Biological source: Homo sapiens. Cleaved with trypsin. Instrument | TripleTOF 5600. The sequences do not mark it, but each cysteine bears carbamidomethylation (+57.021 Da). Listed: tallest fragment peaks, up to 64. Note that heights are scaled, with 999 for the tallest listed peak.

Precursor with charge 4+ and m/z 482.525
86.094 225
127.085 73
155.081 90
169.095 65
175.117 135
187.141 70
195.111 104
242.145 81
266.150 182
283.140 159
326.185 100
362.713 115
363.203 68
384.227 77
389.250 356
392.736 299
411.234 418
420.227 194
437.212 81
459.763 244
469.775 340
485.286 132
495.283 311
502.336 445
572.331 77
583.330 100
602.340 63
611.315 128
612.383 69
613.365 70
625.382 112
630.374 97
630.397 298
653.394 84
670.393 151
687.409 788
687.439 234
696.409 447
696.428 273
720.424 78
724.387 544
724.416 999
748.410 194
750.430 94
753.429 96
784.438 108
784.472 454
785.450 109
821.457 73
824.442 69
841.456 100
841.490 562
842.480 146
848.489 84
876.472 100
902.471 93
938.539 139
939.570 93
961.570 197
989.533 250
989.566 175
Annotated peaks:
y1	175.117
y3	389.250
y4	502.336
y5	630.397
y6	687.409
y7	784.472
y7(2+)	392.736
y8	841.490
y9	938.539
y9(2+)	469.775
y12(2+)	602.340
b4	485.286
b7	724.416
b7(2+)	362.713
b8	821.457
b8(2+)	411.234
b9(2+)	459.763
b10	989.566
b10(2+)	495.283
y5-H2O	612.383
y5-NH3	613.365
y6-NH3	670.393
y7-NH3(2+)	384.227
PG internal	155.081
APP internal	266.150
PGQ internal	283.140
PPAP internal	363.203
PPAPG internal	420.227
PGPGQ internal	437.212
imm L/I	86.094
Match: LQSRPAAPPAPGPGQLTLR
Confidence: 0.99
Modifications: none
Molecular formula: C85H143N27O24
Monoisotopic mass: 1926.0799 Da
Taxon: Homo sapiens
Order not shown by the fragments: L1-R4, P5-A7, T17-L18